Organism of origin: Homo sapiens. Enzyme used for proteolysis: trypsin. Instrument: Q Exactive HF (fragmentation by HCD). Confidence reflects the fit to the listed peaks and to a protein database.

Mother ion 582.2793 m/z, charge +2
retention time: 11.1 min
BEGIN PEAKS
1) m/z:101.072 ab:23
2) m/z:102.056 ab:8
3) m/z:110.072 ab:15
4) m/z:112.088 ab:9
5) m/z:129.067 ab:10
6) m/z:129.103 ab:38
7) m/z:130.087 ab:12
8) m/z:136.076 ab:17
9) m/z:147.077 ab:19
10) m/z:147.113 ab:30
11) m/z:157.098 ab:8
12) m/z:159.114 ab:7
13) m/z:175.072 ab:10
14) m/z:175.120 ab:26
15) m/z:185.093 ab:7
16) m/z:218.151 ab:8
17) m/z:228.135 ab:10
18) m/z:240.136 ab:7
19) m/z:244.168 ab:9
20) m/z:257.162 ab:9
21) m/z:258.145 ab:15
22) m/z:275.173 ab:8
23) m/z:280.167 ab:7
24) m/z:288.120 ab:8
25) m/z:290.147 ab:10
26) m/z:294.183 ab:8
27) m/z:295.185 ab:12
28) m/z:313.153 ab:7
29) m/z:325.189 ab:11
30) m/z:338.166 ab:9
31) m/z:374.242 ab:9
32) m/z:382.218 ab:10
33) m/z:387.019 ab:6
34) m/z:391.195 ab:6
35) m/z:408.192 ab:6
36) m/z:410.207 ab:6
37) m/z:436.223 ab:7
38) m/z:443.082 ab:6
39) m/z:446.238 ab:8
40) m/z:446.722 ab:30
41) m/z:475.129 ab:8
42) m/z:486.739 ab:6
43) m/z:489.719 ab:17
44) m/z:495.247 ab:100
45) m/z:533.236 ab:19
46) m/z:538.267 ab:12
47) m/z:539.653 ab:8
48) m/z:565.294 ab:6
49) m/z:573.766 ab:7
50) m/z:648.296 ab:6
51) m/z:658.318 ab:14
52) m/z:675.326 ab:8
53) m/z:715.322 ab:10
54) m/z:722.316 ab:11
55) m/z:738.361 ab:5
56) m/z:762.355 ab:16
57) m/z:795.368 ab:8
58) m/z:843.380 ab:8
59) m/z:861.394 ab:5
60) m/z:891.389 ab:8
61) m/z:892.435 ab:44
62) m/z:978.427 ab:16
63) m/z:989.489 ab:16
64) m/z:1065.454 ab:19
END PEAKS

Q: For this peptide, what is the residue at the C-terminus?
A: Lysine, written K.

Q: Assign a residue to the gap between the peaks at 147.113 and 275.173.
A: The residue mass of glutamine (Q) is 128.059, which matches the gap of 128.060.

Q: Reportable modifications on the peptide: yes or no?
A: None.

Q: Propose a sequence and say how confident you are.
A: SSPPGHYYQK - 99%

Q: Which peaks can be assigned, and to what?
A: Q immonium 101.07, H immonium 110.07, y1-H2O 129.10, y1-NH3 130.09, Y immonium 136.08, a2 147.08, y1 147.11, internal SP-CO 157.10, b2 175.07, internal SP 185.09, y2-H2O 257.16, y2-NH3 258.15, y2 275.17, b5-H2O 408.19, y7++ 446.72, y8-NH3++ 486.74, y8++ 495.25, prec-NH3++ 573.77, internal PPGHYY 715.32, y5 738.36, y7 892.44, y8 989.49